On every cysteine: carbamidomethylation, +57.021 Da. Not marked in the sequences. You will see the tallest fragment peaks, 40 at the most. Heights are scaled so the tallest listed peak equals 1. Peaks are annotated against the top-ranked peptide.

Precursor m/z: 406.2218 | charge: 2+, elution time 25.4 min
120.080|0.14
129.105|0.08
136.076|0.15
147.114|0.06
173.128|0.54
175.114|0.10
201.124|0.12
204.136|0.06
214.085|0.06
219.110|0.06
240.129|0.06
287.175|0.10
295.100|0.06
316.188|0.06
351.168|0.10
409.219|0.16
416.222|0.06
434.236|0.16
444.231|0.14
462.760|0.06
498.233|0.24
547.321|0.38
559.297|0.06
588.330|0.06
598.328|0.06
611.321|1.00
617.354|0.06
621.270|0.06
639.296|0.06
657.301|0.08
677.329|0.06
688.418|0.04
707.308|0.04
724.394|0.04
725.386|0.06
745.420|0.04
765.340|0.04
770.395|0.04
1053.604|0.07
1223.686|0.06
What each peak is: 147.114 y1 +K | 204.136 y2 +G | 351.168 y3 +M[+15.9949] | 498.233 y4 +F | 611.321 y5 +L | 724.394 y6 +I | 201.124 b2 +SI | 434.236 y4-CH4SO | 547.321 y5-CH4SO | 173.128 a2 | 120.080 Imm-F
Call: SILFM[+15.9949]GK
Confidence in the match: 99%
Elemental formula: C37H62N8O10S | Calculated mass: 810.4310 Da | Explained intensity: 59% | Observed mass: 810.429 Da | Order not shown by the fragments: none

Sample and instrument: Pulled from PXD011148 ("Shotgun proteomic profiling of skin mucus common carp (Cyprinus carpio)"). The specimen is from Cyprinus carpio. Recorded for this sample: material: skin mucus; treatment: non-exposed control; group: non-exposed control. Enzyme used for proteolysis: trypsin. The mass spectrometer used for acquisition was TripleTOF 5600.